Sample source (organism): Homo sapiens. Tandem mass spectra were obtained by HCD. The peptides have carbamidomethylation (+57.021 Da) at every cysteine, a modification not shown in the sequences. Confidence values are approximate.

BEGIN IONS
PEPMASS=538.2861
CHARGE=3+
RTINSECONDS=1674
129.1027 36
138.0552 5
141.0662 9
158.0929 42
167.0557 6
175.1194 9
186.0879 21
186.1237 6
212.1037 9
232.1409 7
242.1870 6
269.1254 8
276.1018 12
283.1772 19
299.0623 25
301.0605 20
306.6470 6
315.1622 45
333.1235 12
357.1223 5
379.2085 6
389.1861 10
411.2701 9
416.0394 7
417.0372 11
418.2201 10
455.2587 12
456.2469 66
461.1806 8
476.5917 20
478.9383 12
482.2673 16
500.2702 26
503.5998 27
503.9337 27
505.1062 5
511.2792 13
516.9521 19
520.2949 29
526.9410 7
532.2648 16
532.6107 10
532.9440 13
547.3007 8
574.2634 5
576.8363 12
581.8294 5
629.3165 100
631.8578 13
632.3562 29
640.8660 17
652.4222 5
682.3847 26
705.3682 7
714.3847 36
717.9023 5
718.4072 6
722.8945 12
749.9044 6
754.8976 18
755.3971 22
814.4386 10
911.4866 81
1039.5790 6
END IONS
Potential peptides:
- NAM[+15.9949]QLKPGKPNGWR (confidence 0.99)
Calculated mass: 1611.8304 Da
Cleavages seen: 12 of 13
Protein: ADP-ribosylhydrolase ARH1 (ADPRH, P54922)
Location: 106-119
Order taken from the database: G12-W13
Explained peaks:
a_2	158.0929
y_1	175.1194
b_2	186.0879
int. GK	186.1237
int. PN	212.1037
int. LK	242.1870
b_3-CH4SO	269.1254
int. M[+15.9949]Q	276.1018
int. KPG	283.1772
y_5-NH3++	306.6470
y_5++	315.1622
b_3	333.1235
y_6++	379.2085
int. M[+15.9949]QL	389.1861
int. KPGK	411.2701
y_3	418.2201
y_8++	456.2469
b_4	461.1806
y_12+++	476.5917
y_13+++	500.2702
parent-CH4SO+++	516.9521
y_9++	520.2949
y_4	532.2648
parent-NH3+++	532.6107
parent-NH3+++ iso1	532.9440
b_5	574.2634
y_10++	576.8363
y_5	629.3165
y_11-NH3++	632.3562
y_11++	640.8660
y_12-CH4SO++	682.3847
y_12++	714.3847
y_13-CH4SO++	717.9023
y_13-CH4SO++ iso1	718.4072
y_13++	749.9044
y_7	814.4386
y_8	911.4866
y_9	1039.5790